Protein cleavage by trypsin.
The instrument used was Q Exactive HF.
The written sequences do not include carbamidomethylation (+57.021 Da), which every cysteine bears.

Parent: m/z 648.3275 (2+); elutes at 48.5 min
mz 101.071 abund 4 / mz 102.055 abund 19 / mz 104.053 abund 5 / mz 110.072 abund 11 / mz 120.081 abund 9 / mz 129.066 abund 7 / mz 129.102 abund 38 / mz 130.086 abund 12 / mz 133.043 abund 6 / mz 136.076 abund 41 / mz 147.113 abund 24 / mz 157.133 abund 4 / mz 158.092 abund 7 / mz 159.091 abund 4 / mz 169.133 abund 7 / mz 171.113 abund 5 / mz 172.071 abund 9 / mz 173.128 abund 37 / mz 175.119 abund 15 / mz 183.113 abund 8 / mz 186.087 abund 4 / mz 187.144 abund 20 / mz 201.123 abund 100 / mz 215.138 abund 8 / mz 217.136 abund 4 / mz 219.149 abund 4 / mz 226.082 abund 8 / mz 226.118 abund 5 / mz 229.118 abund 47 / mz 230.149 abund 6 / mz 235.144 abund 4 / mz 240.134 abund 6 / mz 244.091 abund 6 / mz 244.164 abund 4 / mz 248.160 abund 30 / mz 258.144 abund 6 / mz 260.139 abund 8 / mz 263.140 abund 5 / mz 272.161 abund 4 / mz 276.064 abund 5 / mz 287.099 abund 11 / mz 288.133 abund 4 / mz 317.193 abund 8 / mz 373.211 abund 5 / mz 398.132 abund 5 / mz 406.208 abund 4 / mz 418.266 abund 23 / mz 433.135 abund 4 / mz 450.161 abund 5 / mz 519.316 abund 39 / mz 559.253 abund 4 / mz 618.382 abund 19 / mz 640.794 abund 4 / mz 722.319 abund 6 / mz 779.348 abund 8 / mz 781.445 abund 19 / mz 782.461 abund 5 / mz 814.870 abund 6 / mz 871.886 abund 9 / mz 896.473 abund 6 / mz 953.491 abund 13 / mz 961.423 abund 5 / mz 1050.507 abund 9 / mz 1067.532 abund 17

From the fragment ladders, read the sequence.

For the precursor at m/z 648.3275 in charge state 2+, the neutral mass is 1294.640 Da.

From the C-terminus, the y series, with water plus one proton (19.018) as its origin:
y1 147.113: +128.095 = K
y2 248.160: +101.047 = T
y4 418.266: +170.106 = perhaps A + V, or G + L/I (order unknown)
y5 519.316: +101.050 = T
y6 618.382: +99.066 = V
y7 781.445: +163.063 = Y
y8 896.473: +115.028 = D
y9 953.491: +57.018 = G
y10 1067.532: +114.041 = N
Interval from the last y ion to the full peptide (MH+): 228.12 = perhaps D + L/I, or E + V (order unknown)

From these steps alone: <gap 228.12>NGDYVT<gap 170.106>TK.

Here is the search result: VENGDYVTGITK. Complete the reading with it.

Gap 228.12 -> VE (228.111)
Gap 170.106 -> GI (170.106)
The peptide's calculated mass is 1294.640 Da.

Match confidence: secure
Peak identities: 147.113 -> y1 | 248.160 -> y2 | 418.266 -> y4 | 519.316 -> y5 | 618.382 -> y6 | 781.445 -> y7 | 896.473 -> y8 | 953.491 -> y9 | 1067.532 -> y10 | 229.118 -> b2 | 129.102 -> y1-H2O | 130.086 -> y1-NH3 | 230.149 -> y2-H2O | 1050.507 -> y10-NH3 | 201.123 -> a2 | 171.113 -> int. GI | 172.071 -> int. NG | 187.144 -> int. IT-CO | 215.138 -> int. IT | 226.082 -> int. EN-H2O | 235.144 -> int. YV-CO | 240.134 -> int. VTG-H2O | 244.091 -> int. EN | 258.144 -> int. VTG | 263.140 -> int. YV | 272.161 -> int. TGI | 287.099 -> int. NGD | 373.211 -> int. TGIT | 450.161 -> int. NGDY | 102.055 -> Imm-E | 136.076 -> Imm-Y